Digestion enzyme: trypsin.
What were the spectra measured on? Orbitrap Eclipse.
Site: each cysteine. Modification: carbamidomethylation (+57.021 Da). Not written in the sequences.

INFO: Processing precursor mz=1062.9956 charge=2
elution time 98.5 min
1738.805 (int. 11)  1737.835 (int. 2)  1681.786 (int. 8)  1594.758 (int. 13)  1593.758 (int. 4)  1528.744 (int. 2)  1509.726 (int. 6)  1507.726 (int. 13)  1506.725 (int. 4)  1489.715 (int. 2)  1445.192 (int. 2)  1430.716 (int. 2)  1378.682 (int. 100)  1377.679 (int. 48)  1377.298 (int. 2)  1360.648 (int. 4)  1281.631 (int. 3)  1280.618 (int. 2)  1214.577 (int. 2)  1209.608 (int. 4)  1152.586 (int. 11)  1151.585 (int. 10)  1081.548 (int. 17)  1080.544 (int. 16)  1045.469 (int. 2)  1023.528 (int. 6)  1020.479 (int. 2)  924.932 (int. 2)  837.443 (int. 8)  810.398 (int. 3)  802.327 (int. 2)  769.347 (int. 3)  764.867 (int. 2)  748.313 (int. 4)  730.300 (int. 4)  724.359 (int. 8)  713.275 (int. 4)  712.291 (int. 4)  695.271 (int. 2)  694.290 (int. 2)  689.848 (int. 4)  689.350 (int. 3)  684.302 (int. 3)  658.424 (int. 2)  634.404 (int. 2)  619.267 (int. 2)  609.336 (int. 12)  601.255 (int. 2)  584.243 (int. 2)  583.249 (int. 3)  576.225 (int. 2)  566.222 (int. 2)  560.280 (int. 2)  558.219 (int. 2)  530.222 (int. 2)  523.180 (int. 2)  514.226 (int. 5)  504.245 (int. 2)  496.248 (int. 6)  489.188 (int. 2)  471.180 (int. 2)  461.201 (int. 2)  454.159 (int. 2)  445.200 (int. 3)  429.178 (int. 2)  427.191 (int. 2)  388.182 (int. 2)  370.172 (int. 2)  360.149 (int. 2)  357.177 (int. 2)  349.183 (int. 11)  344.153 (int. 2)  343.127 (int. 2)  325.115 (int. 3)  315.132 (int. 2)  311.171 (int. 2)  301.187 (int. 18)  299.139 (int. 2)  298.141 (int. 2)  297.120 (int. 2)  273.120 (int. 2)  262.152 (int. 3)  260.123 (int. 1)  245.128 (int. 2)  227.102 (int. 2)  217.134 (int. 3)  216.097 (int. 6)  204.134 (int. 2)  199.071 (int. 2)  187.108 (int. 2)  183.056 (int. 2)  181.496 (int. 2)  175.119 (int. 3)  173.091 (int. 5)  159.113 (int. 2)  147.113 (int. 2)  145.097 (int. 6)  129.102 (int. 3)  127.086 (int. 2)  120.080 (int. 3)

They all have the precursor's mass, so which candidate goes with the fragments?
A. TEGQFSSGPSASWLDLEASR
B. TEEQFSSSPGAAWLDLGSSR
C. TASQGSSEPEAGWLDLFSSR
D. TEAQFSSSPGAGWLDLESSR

Choice C (TASQGSSEPEAGWLDLFSSR).

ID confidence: confident
Matched peaks: immonium F (120.080); a2 (145.097); b2 (173.091); y1 (175.119); y2-NH3 (245.128); b3 (260.123); y2 (262.152); SQG internal (273.120); PEA internal (298.141); y3 (349.183); SQGS internal (360.149); b4-H2O (370.172); b4 (388.182); b5-H2O (427.191); b5 (445.200); y4 (496.248); b6-H2O (514.226); b7-H2O (601.255); y5 (609.336); b7 (619.267); y12^2 (689.350); y12^2+i (689.848); y6 (724.359); b8-H2O (730.300); b8 (748.313); y7 (837.443); y17-NH3^2 (924.932); y8 (1023.528); y9 (1080.544); y9+i (1081.548); y10 (1151.585); y10+i (1152.586); y11 (1280.618); y11+i (1281.631); y12-NH3 (1360.648); y12 (1377.679); y13-NH3 (1489.715); y13 (1506.725); y14 (1593.758); y16 (1737.835)